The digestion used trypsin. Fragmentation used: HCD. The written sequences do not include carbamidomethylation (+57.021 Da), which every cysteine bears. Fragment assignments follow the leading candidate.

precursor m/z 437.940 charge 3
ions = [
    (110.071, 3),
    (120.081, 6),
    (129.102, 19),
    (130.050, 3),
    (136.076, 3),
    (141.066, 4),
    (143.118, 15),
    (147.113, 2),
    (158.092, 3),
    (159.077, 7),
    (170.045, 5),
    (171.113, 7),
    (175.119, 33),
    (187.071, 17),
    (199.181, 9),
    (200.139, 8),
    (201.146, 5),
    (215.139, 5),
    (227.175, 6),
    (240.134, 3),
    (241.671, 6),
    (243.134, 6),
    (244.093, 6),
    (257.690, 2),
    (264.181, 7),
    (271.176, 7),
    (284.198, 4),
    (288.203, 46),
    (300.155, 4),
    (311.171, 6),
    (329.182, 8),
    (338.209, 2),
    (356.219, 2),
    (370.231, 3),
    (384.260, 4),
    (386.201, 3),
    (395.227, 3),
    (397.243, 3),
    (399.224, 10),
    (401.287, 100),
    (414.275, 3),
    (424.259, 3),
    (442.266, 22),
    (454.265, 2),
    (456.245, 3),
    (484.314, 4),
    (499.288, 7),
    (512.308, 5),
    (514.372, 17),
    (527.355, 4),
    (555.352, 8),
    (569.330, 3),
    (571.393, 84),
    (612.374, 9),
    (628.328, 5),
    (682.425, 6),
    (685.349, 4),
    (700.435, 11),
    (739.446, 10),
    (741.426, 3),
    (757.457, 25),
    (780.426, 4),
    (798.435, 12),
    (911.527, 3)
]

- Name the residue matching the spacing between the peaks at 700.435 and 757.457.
  The spacing comes out at 57.022. That corresponds to glycine (G), residue mass 57.021.

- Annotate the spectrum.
  175.119 -> y1 +R, 288.203 -> y2 +L, 401.287 -> y3 +L, 201.146 -> y3 2+, 514.372 -> y4 +L, 257.690 -> y4 2+, 571.393 -> y5 +G, 700.435 -> y6 +Q(+0.98), 757.457 -> y7 +G, 200.139 -> b2 +AK, 329.182 -> b3 +E, 442.266 -> b4 +L, 555.352 -> b5 +L, 612.374 -> b6 +G, 798.435 -> b8 +Q(+0.98)G, 911.527 -> b9 +L, 158.092 -> y1-NH3, 271.176 -> y2-NH3, 384.260 -> y3-NH3, 311.171 -> b3-H2O, 424.259 -> b4-H2O, 780.426 -> b8-H2O, 527.355 -> a5, 143.118 -> LG-CO internal, 159.077 -> GQ(+0.98)-CO internal, 171.113 -> LG internal, 187.071 -> GQ(+0.98) internal, 199.181 -> LL-CO internal, 215.139 -> EL-CO internal, 227.175 -> LL internal, 243.134 -> EL internal, 244.093 -> GQ(+0.98)G internal, 284.198 -> LLG internal, 300.155 -> LGQ(+0.98) internal, 338.209 -> ELL-H2O internal, 356.219 -> ELL internal, 484.314 -> KELL internal

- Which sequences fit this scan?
  #1 AKELLGQ(+0.98)GLLLR (firm, 99%)

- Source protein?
  Eukaryotic translation initiation factor 3 subunit C-like protein (EIF3CL, B5ME19), residues 643 to 654; it is shared, with other genes numbering 1.